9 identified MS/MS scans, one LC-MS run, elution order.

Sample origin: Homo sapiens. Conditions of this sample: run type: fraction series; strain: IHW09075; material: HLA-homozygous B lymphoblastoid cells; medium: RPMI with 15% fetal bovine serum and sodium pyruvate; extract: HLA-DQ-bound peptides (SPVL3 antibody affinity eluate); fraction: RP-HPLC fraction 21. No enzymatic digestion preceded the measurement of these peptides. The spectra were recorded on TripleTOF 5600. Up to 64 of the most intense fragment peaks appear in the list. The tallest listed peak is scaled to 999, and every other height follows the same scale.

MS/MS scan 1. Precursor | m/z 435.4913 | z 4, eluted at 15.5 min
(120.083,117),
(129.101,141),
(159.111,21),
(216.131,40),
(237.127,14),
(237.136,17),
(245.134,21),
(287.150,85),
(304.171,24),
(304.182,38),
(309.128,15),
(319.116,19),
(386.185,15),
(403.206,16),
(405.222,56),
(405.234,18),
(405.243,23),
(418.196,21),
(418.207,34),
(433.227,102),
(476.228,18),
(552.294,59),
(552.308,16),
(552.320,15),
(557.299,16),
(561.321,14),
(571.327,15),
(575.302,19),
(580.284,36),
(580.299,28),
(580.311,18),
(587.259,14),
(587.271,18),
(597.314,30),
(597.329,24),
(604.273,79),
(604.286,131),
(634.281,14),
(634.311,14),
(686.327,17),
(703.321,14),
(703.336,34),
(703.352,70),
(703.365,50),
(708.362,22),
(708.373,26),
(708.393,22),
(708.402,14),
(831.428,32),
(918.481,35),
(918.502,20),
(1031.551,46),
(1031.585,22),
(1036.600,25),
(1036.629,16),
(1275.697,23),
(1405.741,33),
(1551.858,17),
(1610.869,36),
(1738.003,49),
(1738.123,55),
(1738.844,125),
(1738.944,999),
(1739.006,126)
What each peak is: 120.083 imm F, 287.150 b2-NH3, 304.182 b2, 405.222 a3, 418.207 y3, 433.227 b3, 552.294 a4, 561.321 internal REFK, 571.327 y9-H2O^2, 580.284 b4, 580.311 y9^2, 587.259 y4-NH3, 604.286 y4, 686.327 y5-NH3, 703.352 y5, 708.373 b5, 831.428 y6, 918.481 y7, 1031.551 y8, 1036.600 b8, 1738.944 parent
Peptide call: FREFKLSKVWRDQ, confident, 99%
Matched intensity: 59%
Source protein: Transferrin receptor protein 1 (TFRC, P02786)
Observed mass: 1737.936 Da

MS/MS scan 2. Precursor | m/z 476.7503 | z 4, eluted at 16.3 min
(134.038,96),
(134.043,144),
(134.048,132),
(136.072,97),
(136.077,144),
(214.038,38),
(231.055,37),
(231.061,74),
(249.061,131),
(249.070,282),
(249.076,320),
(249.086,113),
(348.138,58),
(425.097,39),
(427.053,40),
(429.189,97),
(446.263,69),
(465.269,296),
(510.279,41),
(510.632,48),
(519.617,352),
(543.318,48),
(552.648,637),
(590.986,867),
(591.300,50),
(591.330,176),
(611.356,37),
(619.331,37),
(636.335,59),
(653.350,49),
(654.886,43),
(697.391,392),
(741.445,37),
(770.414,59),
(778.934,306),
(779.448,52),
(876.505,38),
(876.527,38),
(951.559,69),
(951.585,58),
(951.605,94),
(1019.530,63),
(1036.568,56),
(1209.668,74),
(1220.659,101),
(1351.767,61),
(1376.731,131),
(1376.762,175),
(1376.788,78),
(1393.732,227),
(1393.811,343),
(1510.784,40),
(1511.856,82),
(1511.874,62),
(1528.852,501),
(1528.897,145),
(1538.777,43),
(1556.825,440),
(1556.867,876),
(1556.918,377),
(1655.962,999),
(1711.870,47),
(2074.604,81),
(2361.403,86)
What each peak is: 134.043 y1, 136.077 imm Y, 231.061 y2-H2O, 249.070 y2, 348.138 y3, 446.263 b12^3, 465.269 b13^3, 519.617 b14^3, 552.648 b15^3, 590.986 b16^3, 591.330 b16^3 13C, 619.331 b11^2, 636.335 b6-NH3, 653.350 b6, 697.391 b13^2, 770.414 b14-NH3^2, 778.934 b14^2, 779.448 b14^2 13C, 1036.568 b9-NH3, 1220.659 b11-NH3, 1376.762 b13-NH3, 1393.811 b13, 1528.852 a14, 1538.777 b14-H2O, 1556.825 b14, 1655.962 b15
Peptide call: RPGRGEPRFIAVGYVDD, fairly confident, 90%
Matched intensity: 62%
Source protein: HLA class I histocompatibility antigen, A alpha chain (HLA-A, P04439)
Observed mass: 1902.972 Da

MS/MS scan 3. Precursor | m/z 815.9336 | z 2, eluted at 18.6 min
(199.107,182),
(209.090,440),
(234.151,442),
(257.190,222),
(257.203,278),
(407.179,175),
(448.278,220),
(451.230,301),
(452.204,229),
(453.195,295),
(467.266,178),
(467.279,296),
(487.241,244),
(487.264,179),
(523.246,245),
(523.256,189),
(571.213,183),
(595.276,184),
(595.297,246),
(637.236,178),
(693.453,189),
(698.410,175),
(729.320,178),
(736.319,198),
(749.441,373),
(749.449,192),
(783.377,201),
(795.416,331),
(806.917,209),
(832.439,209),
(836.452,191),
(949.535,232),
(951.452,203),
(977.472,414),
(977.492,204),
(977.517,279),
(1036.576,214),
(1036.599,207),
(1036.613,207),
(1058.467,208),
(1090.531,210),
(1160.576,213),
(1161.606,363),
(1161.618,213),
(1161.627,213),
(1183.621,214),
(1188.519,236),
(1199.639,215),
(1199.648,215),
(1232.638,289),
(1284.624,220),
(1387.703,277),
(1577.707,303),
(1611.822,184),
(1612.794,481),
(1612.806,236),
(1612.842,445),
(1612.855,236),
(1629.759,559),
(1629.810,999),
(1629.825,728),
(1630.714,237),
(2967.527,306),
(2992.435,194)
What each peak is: 234.151 y2, 448.278 y4, 595.276 b5, 749.441 y7, 795.416 b7, 806.917 parent-H2O^2, 836.452 y8, 949.535 y9, 951.452 b9-H2O, 1036.599 y10, 1183.621 b11, 1199.648 y11, 1284.624 b12, 1387.703 y13
Peptide call: KDSTYSLSSTLTLSK, confident, 99%
Matched intensity: 20%
Observed mass: 1629.853 Da

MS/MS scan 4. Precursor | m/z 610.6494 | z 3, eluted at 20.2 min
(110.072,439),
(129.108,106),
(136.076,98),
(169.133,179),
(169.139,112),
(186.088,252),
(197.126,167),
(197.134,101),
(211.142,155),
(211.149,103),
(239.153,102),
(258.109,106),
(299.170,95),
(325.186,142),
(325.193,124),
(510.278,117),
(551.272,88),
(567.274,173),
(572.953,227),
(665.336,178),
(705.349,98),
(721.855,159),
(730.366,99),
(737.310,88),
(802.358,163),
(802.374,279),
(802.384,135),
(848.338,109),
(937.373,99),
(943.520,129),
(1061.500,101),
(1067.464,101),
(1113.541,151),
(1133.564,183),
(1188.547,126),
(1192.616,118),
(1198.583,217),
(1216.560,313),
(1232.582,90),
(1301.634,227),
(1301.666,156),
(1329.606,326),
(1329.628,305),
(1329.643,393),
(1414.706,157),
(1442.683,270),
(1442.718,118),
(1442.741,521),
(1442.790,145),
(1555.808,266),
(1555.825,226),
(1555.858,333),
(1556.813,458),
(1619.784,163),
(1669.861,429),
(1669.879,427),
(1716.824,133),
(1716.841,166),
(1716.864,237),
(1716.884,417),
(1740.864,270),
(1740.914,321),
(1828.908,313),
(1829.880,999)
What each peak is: 110.072 imm H, 211.142 b2, 258.109 y3-NH3, 299.170 internal INA, 325.186 internal PVQ, 572.953 y16^3, 665.336 b12^2, 721.855 b13^2, 1192.616 b11, 1301.634 a12, 1329.628 b12, 1414.706 a13, 1442.718 b13, 1555.808 b14, 1556.813 b14 13C, 1619.784 y15, 1669.861 b15, 1716.841 y16, 1740.864 b16
Peptide call: IPVQGWDHGTTHLINAA, confident, 99%
Matched intensity: 31%
Source protein: Tumor necrosis factor alpha-induced protein 3 (TNFAIP3, P21580)
Observed mass: 1828.926 Da

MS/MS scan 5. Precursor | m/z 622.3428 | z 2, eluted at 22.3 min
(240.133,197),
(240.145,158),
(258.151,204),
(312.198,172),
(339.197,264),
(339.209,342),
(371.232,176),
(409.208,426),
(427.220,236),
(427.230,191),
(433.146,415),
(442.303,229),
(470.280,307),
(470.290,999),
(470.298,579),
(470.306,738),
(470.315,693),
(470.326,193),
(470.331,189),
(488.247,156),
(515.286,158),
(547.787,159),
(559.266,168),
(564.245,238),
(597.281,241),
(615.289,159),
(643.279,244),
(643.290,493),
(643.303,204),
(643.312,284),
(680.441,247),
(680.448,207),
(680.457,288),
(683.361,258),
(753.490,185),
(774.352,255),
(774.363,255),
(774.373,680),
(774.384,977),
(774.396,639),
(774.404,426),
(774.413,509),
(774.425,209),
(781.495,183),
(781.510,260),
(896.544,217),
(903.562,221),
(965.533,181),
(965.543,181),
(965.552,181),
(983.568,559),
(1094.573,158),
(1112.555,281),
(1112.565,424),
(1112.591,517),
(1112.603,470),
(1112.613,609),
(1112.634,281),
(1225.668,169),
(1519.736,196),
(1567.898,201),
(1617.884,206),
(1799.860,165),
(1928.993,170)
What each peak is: 240.133 b2-H2O, 258.151 b2, 312.198 internal PIT, 339.197 b3-H2O, 427.220 internal PITD, 442.303 a4, 470.298 b4, 547.787 b10-H2O^2, 564.245 y5, 643.303 internal PITDSE, 680.441 b6, 753.490 a7, 774.384 y7, 781.495 b7, 896.544 b8, 965.533 b9-H2O, 983.568 b9, 1094.573 b10-H2O, 1112.591 b10
Peptide call: KEVIPITDSEL, confident, 99%
Matched intensity: 28%
Source protein: Serine/threonine-protein phosphatase 4 regulatory subunit 3B (PPP4R3B, Q5MIZ7)
Observed mass: 1242.671 Da

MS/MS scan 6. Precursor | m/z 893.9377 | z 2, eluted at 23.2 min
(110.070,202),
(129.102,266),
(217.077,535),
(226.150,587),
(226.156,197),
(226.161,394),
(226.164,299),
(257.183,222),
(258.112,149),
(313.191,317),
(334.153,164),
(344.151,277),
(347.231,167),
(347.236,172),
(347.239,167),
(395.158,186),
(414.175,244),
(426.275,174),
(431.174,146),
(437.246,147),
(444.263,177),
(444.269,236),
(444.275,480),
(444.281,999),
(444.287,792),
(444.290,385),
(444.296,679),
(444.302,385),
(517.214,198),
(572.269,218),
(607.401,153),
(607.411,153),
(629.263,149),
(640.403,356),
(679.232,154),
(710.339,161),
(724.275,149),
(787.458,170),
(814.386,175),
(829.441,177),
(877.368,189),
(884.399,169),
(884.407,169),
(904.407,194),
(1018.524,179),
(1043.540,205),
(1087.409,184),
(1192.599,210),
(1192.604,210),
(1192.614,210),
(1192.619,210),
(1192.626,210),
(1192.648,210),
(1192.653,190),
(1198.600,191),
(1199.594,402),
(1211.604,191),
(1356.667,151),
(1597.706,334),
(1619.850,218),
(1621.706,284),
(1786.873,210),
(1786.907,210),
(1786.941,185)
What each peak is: 217.077 b2, 347.231 y3, 414.175 b4-H2O, 426.275 y4-H2O, 444.281 y4, 640.403 y6, 787.458 y7, 1018.524 y10, 1192.619 y12
Peptide call: SENTYSSGSSFPVPKSL, fairly confident, 90%
Matched intensity: 18%
Source protein: Desmoglein-2 (DSG2, Q14126)
Observed mass: 1785.861 Da

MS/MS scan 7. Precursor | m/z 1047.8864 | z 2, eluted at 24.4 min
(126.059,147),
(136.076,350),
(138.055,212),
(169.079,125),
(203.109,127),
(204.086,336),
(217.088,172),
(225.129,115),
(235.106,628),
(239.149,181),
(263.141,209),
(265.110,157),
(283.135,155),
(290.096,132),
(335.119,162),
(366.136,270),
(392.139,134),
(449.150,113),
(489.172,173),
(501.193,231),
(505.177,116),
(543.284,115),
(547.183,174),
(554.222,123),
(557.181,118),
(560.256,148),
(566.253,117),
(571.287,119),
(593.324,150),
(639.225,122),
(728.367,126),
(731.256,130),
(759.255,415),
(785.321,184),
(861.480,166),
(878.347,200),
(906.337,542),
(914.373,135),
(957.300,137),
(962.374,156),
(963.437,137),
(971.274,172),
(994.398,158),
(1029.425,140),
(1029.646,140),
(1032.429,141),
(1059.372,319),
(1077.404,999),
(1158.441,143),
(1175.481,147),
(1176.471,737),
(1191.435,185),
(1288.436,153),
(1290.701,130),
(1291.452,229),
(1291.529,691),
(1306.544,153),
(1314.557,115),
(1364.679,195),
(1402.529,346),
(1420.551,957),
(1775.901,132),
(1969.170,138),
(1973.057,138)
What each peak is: 136.076 imm Y, 235.106 a2, 265.110 y2-H2O, 283.135 y2, 290.096 internal SSD, 366.136 internal SDY, 392.139 b3, 489.172 b4-H2O, 554.222 y5-H2O, 759.255 b6, 878.347 a7, 906.337 b7, 1059.372 b9-H2O, 1077.404 b9, 1158.441 b10-H2O, 1176.471 b10, 1291.452 b11, 1402.529 b12-H2O, 1420.551 b12
Peptide call: DFEDDHFGNVDECSSDYT, fairly confident, 90%
Matched intensity: 49%
Source protein: Lysosome-associated membrane glycoprotein 3 (LAMP3, Q9UQV4)
Observed mass: 2093.758 Da

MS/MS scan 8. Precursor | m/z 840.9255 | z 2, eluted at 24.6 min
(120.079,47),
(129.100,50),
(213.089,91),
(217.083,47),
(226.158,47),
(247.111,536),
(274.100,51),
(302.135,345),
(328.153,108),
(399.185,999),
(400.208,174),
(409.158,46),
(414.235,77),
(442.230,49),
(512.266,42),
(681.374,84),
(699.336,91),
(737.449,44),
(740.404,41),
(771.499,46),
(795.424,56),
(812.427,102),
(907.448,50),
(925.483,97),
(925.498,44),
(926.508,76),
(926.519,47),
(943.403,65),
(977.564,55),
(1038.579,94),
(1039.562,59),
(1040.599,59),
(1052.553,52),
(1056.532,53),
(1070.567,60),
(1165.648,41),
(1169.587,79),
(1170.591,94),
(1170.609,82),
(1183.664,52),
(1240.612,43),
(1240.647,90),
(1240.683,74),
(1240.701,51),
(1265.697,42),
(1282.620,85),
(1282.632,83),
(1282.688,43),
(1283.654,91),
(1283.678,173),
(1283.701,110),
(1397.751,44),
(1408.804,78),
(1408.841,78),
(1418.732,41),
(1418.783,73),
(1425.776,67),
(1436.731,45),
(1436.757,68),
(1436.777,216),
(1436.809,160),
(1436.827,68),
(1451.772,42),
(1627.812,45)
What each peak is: 217.083 a2, 274.100 internal SGE, 302.135 y3, 399.185 y4, 442.230 internal EPKS, 512.266 y5, 681.374 b13-H2O^2, 943.403 b9, 1169.587 b11, 1170.591 b11 13C, 1170.609 b11 13C, 1282.632 b12, 1283.654 b12 13C, 1418.732 y14-H2O, 1436.757 y14
Peptide call: DEPKSGEEALIIPPDA, fairly confident, 90%
Matched intensity: 36%
Source protein: Integral membrane protein 2B (ITM2B, Q9Y287)
Observed mass: 1679.836 Da

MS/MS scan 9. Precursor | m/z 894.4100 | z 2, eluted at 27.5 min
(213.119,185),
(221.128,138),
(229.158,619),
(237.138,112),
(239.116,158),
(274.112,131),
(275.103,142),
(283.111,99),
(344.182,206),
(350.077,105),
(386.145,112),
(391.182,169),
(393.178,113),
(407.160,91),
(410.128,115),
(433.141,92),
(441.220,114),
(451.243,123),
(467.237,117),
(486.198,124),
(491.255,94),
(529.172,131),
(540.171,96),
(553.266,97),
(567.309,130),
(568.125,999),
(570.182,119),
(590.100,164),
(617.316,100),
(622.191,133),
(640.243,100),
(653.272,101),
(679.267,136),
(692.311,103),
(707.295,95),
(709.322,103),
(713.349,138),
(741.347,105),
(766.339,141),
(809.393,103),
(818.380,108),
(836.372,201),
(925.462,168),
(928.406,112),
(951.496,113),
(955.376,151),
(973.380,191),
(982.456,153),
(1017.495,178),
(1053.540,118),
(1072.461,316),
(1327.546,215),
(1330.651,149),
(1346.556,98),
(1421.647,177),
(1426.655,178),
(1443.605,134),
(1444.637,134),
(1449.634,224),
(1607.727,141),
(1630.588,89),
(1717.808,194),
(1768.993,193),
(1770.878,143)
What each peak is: 229.158 y2, 344.182 y3, 622.191 b5, 955.376 b8-H2O, 973.380 b8, 1053.540 y10, 1072.461 b9, 1327.546 b12-H2O, 1426.655 b13-H2O, 1444.637 b13
Peptide call: FEDDDITHVEGSVDPI, fairly confident, 90%
Matched intensity: 22%
Source protein: Obg-like ATPase 1 (OLA1, Q9NTK5)
Observed mass: 1786.805 Da